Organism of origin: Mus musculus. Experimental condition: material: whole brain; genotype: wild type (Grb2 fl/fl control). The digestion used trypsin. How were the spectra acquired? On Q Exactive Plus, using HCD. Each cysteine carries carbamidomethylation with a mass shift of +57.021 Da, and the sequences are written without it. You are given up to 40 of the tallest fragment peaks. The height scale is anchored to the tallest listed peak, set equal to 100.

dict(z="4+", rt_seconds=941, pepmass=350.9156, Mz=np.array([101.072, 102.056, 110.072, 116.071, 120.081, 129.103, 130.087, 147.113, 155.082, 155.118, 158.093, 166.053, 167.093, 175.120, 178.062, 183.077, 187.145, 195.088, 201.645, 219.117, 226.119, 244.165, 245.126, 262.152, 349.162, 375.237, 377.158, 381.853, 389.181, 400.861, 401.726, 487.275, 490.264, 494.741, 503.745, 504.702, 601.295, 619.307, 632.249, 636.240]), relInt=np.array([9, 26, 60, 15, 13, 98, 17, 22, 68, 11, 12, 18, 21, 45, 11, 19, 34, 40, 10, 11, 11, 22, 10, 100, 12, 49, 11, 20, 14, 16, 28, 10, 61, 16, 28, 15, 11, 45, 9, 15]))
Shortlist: {"EAGHGSDKEDISR": "99%"}
Mods: none
Calculated mass: 1399.6328 Da
Mass error: +0.4 ppm
From protein: Plasma membrane calcium-transporting ATPase 4 (Atp2b4, Q6Q477)
Protein positions: 1060-1072
Measured neutral mass: 1399.633 Da
Stretches of unproven order: E1-A2, G5-K8
Interpreted peaks:
262.152: y2
490.264: y4
110.072: Imm-H
375.237: y3
175.120: y1
619.307: y5
195.088: internal GH
503.745: y9²⁺
102.056: a1
167.093: internal GH-CO
381.853: y10³⁺
183.077: b2-H2O
400.861: y11³⁺
494.741: y9-H2O²⁺
636.240: b7-H2O
504.702: b10-H2O²⁺
158.093: y1-NH3
601.295: y5-H2O
377.158: b4-H2O
245.126: y2-NH3